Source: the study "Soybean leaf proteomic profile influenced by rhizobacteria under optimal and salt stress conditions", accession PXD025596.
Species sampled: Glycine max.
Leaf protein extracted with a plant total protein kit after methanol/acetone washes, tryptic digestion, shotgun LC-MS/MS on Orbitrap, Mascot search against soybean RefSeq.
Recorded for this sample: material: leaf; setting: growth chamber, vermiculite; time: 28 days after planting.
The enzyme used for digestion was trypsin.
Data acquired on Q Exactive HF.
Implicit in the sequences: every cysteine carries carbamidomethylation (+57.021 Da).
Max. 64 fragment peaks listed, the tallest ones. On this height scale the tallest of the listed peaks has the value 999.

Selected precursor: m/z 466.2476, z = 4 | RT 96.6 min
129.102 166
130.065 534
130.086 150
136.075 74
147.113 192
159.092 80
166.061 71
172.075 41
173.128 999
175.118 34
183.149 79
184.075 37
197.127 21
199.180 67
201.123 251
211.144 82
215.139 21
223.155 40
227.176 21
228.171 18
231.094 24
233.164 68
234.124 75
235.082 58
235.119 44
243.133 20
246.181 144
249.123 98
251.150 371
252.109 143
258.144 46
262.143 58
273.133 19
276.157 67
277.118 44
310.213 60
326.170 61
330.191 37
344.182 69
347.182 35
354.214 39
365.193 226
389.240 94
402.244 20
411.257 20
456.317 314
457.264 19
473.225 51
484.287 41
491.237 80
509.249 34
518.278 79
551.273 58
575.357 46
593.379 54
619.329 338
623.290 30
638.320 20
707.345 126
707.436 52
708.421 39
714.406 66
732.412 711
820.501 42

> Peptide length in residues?
It has 15 residues.

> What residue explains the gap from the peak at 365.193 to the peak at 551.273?
Spacing 186.080 -> tryptophan (W), residue mass 186.079.

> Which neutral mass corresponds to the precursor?
1860.961 Da, the result of (m/z minus 1.00728) times 4.

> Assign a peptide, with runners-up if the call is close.
LHNWSQEFLNHPIVK
ID confidence: very high, 99%

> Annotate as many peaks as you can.
y1 (147.113) | y2 (246.181) | y4 (456.317) | y5 (593.379) | y6^2 (354.214) | y7 (820.501) | y8^2 (484.287) | b2 (251.150) | b3 (365.193) | b4 (551.273) | y1-H2O (129.102) | y1-NH3 (130.086) | y2-H2O (228.171) | y7-NH3^2 (402.244) | b3-H2O (347.182) | a2 (223.155) | internal-PIV (310.213) | W immonium (159.092)

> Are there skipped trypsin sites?
No.

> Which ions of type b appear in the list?
b2, b3 and b4.

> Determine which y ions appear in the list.
y1, y2, y4, y5, y6, y7 and y8.